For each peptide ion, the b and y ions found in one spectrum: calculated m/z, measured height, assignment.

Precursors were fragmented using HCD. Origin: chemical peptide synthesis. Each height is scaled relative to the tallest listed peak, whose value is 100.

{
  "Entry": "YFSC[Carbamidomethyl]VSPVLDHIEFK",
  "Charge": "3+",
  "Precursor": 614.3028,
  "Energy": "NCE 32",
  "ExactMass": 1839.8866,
  "masses": [147.113, 294.181, 311.139, 337.187, 398.171, 423.224, 451.243, 500.777, 536.308, 549.303, 558.202, 592.819, 642.353, 673.367, 722.369, 765.885, 788.394, 839.419, 901.478, 1000.546, 1097.599, 1184.631, 1283.699],
  "heights": [11, 29, 36, 6, 7, 10, 4, 3, 8, 53, 2, 49, 8, 32, 9, 21, 28, 5, 42, 14, 100, 76, 23],
  "ann": ["y1", "y2", "b2", "y5 2+", "b3", "y3", "y7 2+", "y8 2+", "y4", "y9 2+", "b4", "y10 2+", "y11 2+", "y5", "y12 2+", "y13 2+", "y6", "y14 2+", "y7", "y8", "y9", "y10", "y11"]
}

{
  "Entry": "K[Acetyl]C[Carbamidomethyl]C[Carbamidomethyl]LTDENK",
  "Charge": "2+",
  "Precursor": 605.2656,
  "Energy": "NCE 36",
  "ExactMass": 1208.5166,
  "masses": [147.113, 261.156, 331.143, 390.198, 491.174, 505.225, 604.258, 606.273, 719.357, 820.333, 879.388, 1039.418],
  "heights": [47, 90, 95, 36, 71, 60, 5, 87, 55, 4, 100, 58],
  "ann": ["y1", "y2", "b2", "y3", "b3", "y4", "b4", "y5", "y6", "b6", "y7", "y8"]
}

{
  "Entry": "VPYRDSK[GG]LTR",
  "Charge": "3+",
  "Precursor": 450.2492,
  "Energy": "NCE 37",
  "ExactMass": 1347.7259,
  "masses": [175.119, 197.128, 276.167, 389.251, 417.227, 495.278, 576.810, 625.336, 631.389, 718.421, 833.448],
  "heights": [14, 2, 8, 14, 11, 10, 53, 100, 3, 10, 12],
  "ann": ["y1", "b2", "y2", "y3", "y6 2+", "y7 2+", "y8 2+", "y9 2+", "y4", "y5", "y6"]
}